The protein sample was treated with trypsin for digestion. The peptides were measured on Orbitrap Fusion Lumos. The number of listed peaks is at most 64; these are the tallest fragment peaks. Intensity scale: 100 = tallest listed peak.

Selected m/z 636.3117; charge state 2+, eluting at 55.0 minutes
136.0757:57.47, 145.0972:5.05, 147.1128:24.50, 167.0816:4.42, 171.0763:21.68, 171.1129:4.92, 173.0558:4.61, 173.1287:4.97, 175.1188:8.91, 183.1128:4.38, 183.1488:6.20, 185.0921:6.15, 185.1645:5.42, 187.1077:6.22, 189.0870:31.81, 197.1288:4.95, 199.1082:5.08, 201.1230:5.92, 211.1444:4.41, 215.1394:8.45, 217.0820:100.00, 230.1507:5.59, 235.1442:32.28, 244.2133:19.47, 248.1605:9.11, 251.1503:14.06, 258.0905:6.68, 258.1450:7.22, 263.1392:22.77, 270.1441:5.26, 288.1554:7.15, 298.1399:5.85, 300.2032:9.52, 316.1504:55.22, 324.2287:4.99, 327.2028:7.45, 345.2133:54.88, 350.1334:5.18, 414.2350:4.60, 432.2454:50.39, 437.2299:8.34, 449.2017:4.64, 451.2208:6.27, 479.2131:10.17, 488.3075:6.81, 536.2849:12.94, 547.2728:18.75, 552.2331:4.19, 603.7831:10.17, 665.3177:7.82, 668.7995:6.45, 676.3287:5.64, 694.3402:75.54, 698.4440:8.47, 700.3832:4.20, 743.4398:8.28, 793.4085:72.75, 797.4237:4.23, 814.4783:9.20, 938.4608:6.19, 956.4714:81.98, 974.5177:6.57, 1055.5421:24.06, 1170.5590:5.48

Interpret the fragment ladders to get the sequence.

Precursor m/z = 636.3117, charge = 2+, neutral mass = 1270.609 Da.

The y ions, taken from the C-terminus, build up from water plus a proton (19.018):
y1 147.1128: +128.0950 = K
y2 248.1605: +101.0477 = T
y3 345.2133: +97.0528 = P
y4 432.2454: +87.0321 = S
y5 547.2728: +115.0274 = D
y6 694.3402: +147.0674 = F
y7 793.4085: +99.0683 = V
y8 956.4714: +163.0629 = Y
y9 1055.5421: +99.0707 = V
y10 1170.5590: +115.0169 = D
From the final y ion to the full peptide (MH+): 101.06 = T

The b-ion series, read from the N-terminus, with a start of 1.007 (one proton):
b2 217.0820: +216.0747 = a gap, perhaps D + T, or E + S
b3 316.1504: +99.0684 = V
b4 479.2131: +163.0627 = Y

With a calculated mass of 1270.608 Da, TDVYVFDSPTK is the matched peptide.

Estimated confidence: 0.99
Fragment assignments: 136.0757 (imm Y) | 147.1128 (y1) | 167.0816 (SP-H2O internal) | 171.1129 (PT-CO internal) | 185.0921 (SP internal) | 189.0870 (a2) | 199.1082 (PT internal) | 217.0820 (b2) | 230.1507 (y2-H2O) | 235.1442 (VY-CO internal) | 248.1605 (y2) | 263.1392 (VY internal) | 288.1554 (a3) | 298.1399 (b3-H2O) | 316.1504 (b3) | 327.2028 (y3-H2O) | 345.2133 (y3) | 350.1334 (FDS internal) | 414.2350 (y4-H2O) | 432.2454 (y4) | 449.2017 (VFDS internal) | 451.2208 (a4) | 479.2131 (b4) | 547.2728 (y5) | 676.3287 (y6-H2O) | 694.3402 (y6) | 793.4085 (y7) | 938.4608 (y8-H2O) | 956.4714 (y8) | 1055.5421 (y9) | 1170.5590 (y10)